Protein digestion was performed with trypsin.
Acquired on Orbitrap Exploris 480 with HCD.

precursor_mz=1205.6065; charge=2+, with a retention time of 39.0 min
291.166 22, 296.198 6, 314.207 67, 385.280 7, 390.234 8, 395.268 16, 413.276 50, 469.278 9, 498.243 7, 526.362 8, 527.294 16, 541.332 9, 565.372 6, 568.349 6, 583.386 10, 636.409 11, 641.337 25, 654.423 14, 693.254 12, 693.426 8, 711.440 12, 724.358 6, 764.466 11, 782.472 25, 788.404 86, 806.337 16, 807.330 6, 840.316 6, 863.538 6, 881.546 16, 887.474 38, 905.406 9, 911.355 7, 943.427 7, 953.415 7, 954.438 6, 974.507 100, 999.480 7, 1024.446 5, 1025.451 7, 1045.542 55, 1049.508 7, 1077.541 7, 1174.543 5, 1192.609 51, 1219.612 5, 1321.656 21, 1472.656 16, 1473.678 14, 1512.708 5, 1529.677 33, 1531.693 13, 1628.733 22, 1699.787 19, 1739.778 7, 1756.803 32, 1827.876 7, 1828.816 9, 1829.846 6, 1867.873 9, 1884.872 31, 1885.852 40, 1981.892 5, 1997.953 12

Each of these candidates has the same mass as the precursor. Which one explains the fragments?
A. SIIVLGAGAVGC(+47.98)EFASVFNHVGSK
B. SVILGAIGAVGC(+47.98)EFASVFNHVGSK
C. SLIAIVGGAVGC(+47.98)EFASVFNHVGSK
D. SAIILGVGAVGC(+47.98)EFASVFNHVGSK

Answer: A
Count of matched b and y ions: 26 for A, 23 for B, 20 for C and 19 for D.

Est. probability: 0.90
Ions assigned: 291.166 y3 +GSK, 390.234 y4 +V, 527.294 y5 +H, 641.337 y6 +N, 788.404 y7 +F, 887.474 y8 +V, 974.507 y9 +S, 1045.542 y10 +A, 1192.609 y11 +F, 1321.656 y12 +E, 1472.656 y13 +C(+47.98), 1529.677 y14 +G, 1628.733 y15 +V, 1699.787 y16 +A, 1756.803 y17 +G, 1884.872 y19 +GA, 1997.953 y20 +L, 999.480 y20^2, 314.207 b3 +SII, 413.276 b4 +V, 526.362 b5 +L, 583.386 b6 +G, 654.423 b7 +A, 711.440 b8 +G, 782.472 b9 +A, 881.546 b10 +V, 1739.778 y17-NH3, 905.406 y18-H2O^2, 296.198 b3-H2O, 395.268 b4-H2O, 565.372 b6-H2O, 636.409 b7-H2O, 693.426 b8-H2O, 764.466 b9-H2O, 863.538 b10-H2O, 385.280 a4, 498.243 int(VFNH)